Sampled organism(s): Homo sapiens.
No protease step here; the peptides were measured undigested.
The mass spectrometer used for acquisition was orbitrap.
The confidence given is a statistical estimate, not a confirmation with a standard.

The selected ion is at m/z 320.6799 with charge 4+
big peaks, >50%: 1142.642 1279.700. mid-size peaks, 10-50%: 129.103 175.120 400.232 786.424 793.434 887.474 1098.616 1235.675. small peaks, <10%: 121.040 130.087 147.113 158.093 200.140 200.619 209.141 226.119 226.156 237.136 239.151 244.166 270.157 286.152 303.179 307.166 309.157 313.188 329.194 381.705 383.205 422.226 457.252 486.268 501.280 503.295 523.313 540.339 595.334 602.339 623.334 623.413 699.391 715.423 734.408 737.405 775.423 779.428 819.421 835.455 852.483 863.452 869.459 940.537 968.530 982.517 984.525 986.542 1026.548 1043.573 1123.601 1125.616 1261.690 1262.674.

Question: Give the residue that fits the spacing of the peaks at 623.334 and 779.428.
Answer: Between the peaks lies a gap of 156.094, matching arginine (R), for which the residue mass is 156.101.

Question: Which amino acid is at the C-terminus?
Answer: R (arginine).

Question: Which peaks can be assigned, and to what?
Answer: 175.12 [y1 +R], 303.18 [y2 +Q], 400.23 [y3 +P], 200.62 [y3^2+], 501.28 [y4 +T], 329.19 [y5^2+ +R], 786.42 [y6 +E], 887.47 [y7 +T], 1043.57 [y8 +R], 1142.64 [y9 +V], 237.14 [b2 +HV], 623.33 [b5 +RTE], 779.43 [b6 +R], 158.09 [y1-17], 286.15 [y2-17], 383.21 [y3-17], 869.46 [y7-18], 1026.55 [y8-17], 1125.62 [y9-17], 381.71 [b6-17^2+], 863.45 [b7-17], 209.14 [a2], 595.33 [a5], 1279.70 [parent], 486.27 [int(VRTE)]

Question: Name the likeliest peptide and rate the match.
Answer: HVRTERTPQR (confident)

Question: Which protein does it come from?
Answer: Thrombomodulin (THBD, P07204), residues 565 to 574.

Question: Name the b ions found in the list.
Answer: b2, b5 and b6.

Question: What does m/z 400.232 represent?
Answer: Peak at m/z 400.232, assigned y3: the last 3 residues (PQR), charge 1+.